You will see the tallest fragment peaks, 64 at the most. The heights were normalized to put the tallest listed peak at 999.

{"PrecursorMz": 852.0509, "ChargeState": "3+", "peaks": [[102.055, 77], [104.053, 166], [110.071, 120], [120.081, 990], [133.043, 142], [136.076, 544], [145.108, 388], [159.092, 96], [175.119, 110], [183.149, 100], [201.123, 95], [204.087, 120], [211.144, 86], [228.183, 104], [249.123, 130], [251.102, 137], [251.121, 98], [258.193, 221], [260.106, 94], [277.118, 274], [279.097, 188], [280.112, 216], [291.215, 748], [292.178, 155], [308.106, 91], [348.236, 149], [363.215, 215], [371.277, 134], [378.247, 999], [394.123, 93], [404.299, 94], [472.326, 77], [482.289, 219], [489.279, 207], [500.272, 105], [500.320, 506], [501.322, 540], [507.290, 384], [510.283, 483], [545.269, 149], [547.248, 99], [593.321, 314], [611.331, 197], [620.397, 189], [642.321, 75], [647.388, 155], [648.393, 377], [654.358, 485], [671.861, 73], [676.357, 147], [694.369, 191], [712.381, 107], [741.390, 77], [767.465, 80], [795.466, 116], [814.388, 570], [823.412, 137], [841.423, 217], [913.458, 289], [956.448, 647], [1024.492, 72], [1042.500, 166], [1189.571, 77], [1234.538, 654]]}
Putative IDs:
#1 (+144.10)-FAFTTEDYDMFEVC(+57.02)FESK(+144.10) 0.99
Modified residues: an iTRAQ 4-plex tag on the N-terminus, carbamidomethylation on C14 and an iTRAQ 4-plex tag on K18
Formula: C111[13C]6H164N22[15N]2O36S2
Calculated monoisotopic mass: 2553.1323 Da
Share of listed intensity explained: 72%
Cleavages seen: 16 of 17
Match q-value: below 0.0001
Peak identities:
  378.247 y2
  120.081 imm. F
  291.215 y1
  1234.538 b9
  956.448 b7
  814.388 y5
  136.076 imm. Y
  654.358 y4
  510.283 b3
  145.108 whole tag
  507.290 y3
  593.321 b4-H2O
  913.458 y6
  277.118 internal-FE
  482.289 a3
  841.423 b6
  280.112 internal-C(+57.02)F-CO
  363.215 b2
  489.279 y3-H2O
  611.331 b4
  694.369 b5-H2O
  279.097 internal-DY
  104.053 imm. M
  1042.500 y7
  292.178 b1
  133.043 imm. C(cam)
  251.102 internal-DY-CO
  823.412 b6-H2O
  249.123 internal-FT
  712.381 b5
  260.106 internal-VC(+57.02)
  394.123 internal-DYD
  308.106 internal-C(+57.02)F
  1189.571 y8
  102.055 imm. E
  1024.492 y7-H2O

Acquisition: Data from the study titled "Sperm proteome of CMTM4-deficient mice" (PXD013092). Derived from Mus musculus. Proteolysis: trypsin. Instrument used: Q Exactive.